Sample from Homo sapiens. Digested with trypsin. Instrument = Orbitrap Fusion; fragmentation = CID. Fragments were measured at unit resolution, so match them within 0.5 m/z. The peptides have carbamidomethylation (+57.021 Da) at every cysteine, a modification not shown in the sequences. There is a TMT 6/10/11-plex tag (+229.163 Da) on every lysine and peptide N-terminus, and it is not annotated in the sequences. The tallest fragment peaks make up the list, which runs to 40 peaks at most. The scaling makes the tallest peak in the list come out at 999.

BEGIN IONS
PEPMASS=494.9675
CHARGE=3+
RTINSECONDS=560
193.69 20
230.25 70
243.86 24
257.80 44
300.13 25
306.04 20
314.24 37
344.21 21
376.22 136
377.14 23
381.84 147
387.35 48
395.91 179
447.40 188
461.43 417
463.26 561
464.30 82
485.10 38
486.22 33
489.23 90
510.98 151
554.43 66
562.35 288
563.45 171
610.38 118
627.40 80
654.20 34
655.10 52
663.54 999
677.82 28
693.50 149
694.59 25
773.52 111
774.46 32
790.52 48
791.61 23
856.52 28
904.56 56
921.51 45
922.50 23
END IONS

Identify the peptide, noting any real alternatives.
  RQLYMVSK, probability 0.99

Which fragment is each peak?
376.22,y1
463.26,y2
562.35,y3
693.50,y4
856.52,y5
257.80,b2^2
627.40,b3
314.24,b3^2
790.52,b4
395.91,b4^2
921.51,b5
461.43,b5^2
510.98,b6^2
554.43,b7^2
610.38,b3-NH3
489.23,precursor-H2O^3
377.14,y1+i
464.30,y2+i
694.59,y4+i
791.61,b4+i
922.50,b5+i

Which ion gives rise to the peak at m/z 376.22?
m/z 376.22 is labelled y1, which refers to the last residue (K), charge 1+.

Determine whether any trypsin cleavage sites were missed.
Yes, 1; the enzyme did not cut after R1.